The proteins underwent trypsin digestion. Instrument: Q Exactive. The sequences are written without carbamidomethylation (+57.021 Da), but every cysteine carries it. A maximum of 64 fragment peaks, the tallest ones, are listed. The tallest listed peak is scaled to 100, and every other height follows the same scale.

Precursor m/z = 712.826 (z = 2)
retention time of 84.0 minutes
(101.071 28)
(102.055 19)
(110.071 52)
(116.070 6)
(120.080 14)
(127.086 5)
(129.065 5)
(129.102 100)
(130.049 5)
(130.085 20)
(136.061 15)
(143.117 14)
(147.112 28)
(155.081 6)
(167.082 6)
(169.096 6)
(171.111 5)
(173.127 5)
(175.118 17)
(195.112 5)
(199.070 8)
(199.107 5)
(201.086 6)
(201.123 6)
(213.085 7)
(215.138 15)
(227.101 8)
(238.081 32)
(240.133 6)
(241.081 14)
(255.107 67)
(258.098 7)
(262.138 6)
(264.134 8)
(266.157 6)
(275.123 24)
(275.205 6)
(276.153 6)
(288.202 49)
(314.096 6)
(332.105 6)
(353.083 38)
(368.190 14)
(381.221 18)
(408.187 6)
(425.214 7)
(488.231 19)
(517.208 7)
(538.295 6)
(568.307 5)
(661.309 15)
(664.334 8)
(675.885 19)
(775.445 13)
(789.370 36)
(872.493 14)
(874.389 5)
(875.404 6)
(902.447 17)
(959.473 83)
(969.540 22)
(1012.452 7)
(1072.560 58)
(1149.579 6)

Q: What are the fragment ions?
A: 175.118 = y1 +R, 288.202 = y2 +L, 661.309 = y5 +EED, 789.370 = y6 +Q, 902.447 = y7 +I, 959.473 = y8 +G, 1072.560 = y9 +L, 353.083 = b3 +S(+79.97)GQ, 255.107 = b3-H3PO4, 368.190 = b4-H3PO4, 425.214 = b5-H3PO4, 538.295 = b6-H3PO4, 101.071 = imm. Q, 102.055 = imm. E

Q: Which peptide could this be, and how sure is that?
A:
  S(+79.97)GQLGIQEEDLR | 0.99